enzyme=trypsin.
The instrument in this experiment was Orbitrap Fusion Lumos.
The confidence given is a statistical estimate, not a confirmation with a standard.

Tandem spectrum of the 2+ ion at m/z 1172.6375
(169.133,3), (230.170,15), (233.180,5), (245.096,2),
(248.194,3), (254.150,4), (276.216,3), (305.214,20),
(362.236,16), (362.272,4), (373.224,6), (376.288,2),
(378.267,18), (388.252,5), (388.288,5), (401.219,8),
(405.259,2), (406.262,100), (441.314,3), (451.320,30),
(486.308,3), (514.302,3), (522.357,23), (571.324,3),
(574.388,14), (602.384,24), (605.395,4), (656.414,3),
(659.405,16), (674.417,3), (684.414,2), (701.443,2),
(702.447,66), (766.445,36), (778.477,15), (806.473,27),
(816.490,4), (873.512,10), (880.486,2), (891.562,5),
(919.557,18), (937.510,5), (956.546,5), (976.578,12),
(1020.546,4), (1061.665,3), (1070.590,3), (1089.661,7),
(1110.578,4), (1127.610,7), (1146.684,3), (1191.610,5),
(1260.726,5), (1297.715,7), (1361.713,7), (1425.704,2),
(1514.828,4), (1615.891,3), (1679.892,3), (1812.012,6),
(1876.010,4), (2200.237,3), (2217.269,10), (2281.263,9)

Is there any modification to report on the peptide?
Yes, the peptide carries a TMTpro tag on the N-terminus, oxidation on M11, oxidation on M15 and a TMTpro tag on K17.

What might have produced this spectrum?
(tmtpro)-TPVGFIGLGNM(ox)GNPM(ox)AK(tmtpro) (0.99)

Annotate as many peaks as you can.
406.262 → b1+
702.447 → y4-CH4SO+
766.445 → y4+
451.320 → y1+
806.473 → b5+
602.384 → b3+
522.357 → y2+
305.214 → intact tag
378.267 → a1+
919.557 → b6+
659.405 → b4+
778.477 → a5+
574.388 → a3+
976.578 → b7+
873.512 → y6-CH4SO+
401.219 → internal PVGF
1089.661 → b8+
1361.713 → y11-CH4SO+
891.562 → a6+
1191.610 → y9-CH4SO+
937.510 → y6+
1260.726 → b10+
816.490 → y5-CH4SO+
605.395 → y3-CH4SO+
1514.828 → b13-CH4SO+
1020.546 → y7-CH4SO+
254.150 → internal PVG
514.302 → internal PVGFI
571.324 → internal PVGFIG
1061.665 → a8+
1146.684 → b9+
1425.704 → y11+
880.486 → y5+
245.096 → internal PM(ox)

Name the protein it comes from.
3-hydroxyisobutyrate dehydrogenase, mitochondrial (Hibadh, Q99L13), residues 39 to 55.

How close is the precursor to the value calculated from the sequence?
Using the theoretical m/z of 1172.6361, one obtains an error of +1.2 ppm.